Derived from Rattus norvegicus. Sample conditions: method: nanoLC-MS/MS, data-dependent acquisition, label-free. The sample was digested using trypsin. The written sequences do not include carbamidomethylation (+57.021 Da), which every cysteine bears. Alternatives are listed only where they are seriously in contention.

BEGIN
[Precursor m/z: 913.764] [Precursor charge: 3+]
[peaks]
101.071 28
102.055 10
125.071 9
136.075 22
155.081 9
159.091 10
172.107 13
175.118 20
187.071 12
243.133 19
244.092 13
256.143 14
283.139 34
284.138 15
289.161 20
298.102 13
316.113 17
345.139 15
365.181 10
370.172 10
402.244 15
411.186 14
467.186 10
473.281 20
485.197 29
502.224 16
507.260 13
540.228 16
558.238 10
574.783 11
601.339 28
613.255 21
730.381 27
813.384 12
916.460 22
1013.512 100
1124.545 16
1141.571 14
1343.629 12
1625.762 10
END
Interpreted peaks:
175.12 y1
289.16 y2
402.24 y3
473.28 y4
601.34 y5
730.38 y6
916.46 y7
1013.51 y8
507.26 y8(2+)
1141.57 y9
1343.63 y11
1625.76 y14
813.38 y14(2+)
187.07 b2
316.11 b3
558.24 b5
1124.55 y9-NH3
298.10 b3-H2O
411.19 b4-H2O
540.23 b5-H2O
102.06 a1
155.08 internal PG
243.13 internal EL
244.09 internal DQ
256.14 internal PW-CO
283.14 internal PGQ
284.14 internal PW
345.14 internal TDQ
370.17 internal PGQS
485.20 internal PGQSD
613.26 internal PGQSDQ
101.07 Q immonium
159.09 W immonium
Match: EGELEVTDQLPGQSDQPWEQALNR (very strong, 99%)
Modified residues: none; Calculated monoisotopic mass: 2738.2784 Da; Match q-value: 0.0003